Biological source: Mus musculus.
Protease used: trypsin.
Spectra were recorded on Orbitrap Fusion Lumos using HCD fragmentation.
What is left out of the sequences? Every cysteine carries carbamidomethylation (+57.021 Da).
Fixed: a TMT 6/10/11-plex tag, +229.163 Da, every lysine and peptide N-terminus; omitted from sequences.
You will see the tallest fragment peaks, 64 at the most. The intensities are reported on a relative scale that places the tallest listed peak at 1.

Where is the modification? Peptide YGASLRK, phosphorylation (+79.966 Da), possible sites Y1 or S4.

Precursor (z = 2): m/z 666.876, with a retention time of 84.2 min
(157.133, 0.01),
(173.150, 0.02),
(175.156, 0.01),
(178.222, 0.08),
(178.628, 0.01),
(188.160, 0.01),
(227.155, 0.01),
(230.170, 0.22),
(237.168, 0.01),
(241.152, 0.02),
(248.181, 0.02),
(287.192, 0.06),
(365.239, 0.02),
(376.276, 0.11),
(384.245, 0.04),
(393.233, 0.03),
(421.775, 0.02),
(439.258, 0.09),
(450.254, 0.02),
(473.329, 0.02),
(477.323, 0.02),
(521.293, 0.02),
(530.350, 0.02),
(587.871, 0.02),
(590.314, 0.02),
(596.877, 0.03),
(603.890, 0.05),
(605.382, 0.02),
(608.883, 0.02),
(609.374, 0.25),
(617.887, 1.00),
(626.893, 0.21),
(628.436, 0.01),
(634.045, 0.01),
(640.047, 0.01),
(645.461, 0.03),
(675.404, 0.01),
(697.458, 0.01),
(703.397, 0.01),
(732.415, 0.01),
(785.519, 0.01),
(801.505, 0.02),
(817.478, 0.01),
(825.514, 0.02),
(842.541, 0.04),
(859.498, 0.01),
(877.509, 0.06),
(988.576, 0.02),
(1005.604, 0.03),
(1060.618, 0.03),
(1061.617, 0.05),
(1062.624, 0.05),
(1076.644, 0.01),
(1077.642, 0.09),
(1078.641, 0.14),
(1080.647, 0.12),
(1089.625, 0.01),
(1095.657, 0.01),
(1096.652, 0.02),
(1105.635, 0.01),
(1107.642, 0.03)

The peptide is YGAS(ph)LRK; the site is S4. A modification at S4 accounts for b(1) at 393.233, b(2) at 450.254 and b(3) at 521.293, whereas one at Y1 does not.

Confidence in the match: almost certain
Fragment assignments: y(1) 376.276 | y(3) 645.461 | b(1) 393.233 | b(2) 450.254 | b(3) 521.293 | y(3)-NH3 628.436 | y(5)-H3PO4 785.519 | y(6)-H3PO4 842.541 | y(6)-H3PO4²⁺ 421.775 | b(4)-H3PO4 590.314 | b(5)-H3PO4 703.397 | b(6)-H3PO4 859.498 | a(1) 365.239 | precursor-H3PO4²⁺ 617.887 | tag ion 230.170